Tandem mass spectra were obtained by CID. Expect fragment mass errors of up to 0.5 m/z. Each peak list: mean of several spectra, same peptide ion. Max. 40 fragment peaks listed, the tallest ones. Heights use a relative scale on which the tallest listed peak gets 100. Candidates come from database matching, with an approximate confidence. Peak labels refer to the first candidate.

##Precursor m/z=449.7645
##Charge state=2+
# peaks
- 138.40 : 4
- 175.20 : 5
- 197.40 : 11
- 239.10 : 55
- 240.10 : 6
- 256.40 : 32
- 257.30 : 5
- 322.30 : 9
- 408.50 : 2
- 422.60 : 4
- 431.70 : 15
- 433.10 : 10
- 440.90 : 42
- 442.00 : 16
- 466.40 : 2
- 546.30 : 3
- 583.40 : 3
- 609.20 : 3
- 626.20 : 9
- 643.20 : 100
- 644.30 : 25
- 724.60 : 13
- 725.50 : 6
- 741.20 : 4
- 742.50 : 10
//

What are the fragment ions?
y1 +R = 175.20; y4 +GSN = 433.10; y5 +L = 546.30; y6 +P = 643.20; y6^2 = 322.30; b2 +VR = 256.40; b4 +PL = 466.40; b7 +GSN = 724.60; b2-NH3 = 239.10; p-H2O^2 = 440.90; y6 M+1 = 644.30; b7 M+1 = 725.50

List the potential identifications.
VRPLGSNR
Confidence in the match: 0.98